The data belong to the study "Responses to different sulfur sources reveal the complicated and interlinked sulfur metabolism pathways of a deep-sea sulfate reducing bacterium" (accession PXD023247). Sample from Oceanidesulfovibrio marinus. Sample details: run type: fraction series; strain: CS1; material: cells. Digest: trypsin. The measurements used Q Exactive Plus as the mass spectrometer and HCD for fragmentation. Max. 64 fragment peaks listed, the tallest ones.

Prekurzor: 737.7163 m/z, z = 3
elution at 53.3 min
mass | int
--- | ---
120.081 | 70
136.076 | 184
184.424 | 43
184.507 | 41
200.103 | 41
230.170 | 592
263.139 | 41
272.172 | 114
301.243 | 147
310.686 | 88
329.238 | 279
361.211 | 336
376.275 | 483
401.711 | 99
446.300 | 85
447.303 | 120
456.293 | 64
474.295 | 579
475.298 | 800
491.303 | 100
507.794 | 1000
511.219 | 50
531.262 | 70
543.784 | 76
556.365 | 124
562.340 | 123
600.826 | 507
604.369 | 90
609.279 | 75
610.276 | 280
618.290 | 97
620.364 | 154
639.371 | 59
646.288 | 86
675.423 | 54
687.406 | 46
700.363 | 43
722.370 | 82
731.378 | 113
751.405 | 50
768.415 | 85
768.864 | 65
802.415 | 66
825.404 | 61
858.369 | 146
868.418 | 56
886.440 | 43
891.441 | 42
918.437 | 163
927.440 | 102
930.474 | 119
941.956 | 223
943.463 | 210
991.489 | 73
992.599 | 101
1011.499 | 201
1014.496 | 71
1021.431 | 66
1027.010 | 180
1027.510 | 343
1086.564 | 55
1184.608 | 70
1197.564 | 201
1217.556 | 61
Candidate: [TMT6plex]-VFYEQDADLGFLADK[TMT6plex] plus a sodium ion in place of a proton (+21.982 Da), site not determined - 90%
Source protein: Ketol-acid reductoisomerase (NADP(+)) (ilvC, A0A6P1ZGI2); Residues: 3-17; Organism: Oceanidesulfovibrio marinus
Fragment ions: 120.081 immonium F, 136.076 immonium Y, 230.170 intact tag, 301.243 a1, 329.238 b1, 376.275 y1, 491.303 y2, 562.340 y3, 600.826 y9(2+), 639.371 b3, 675.423 y4, 722.370 y11(2+), 768.415 b4, 868.418 y13(2+), 941.956 y14(2+), 992.599 y7, 1011.499 b6